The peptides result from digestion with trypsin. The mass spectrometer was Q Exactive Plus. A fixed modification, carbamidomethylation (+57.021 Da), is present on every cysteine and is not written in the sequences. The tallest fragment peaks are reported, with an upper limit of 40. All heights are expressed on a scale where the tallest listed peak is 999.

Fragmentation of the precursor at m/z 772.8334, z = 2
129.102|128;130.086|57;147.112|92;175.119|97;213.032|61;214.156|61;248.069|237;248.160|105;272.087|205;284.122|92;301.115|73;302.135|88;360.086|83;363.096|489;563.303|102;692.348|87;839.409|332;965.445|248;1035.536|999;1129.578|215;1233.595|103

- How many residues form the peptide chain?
  Length: 13 residues.

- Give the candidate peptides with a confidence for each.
  SCDM(ox)PVFEN(deam)SITK - 0.95

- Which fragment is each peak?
  - 147.112: y1
- 248.160: y2
- 563.303: y5
- 692.348: y6
- 839.409: y7
- 1035.536: y9
- 248.069: b2
- 363.096: b3
- 129.102: y1-H2O
- 130.086: y1-NH3
- 1233.595: y11-CH4SO

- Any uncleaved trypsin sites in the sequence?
  No, none.

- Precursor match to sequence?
  The mass error is -0.8 ppm, as the calculated m/z is 772.8340.

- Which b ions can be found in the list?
  b2 and b3.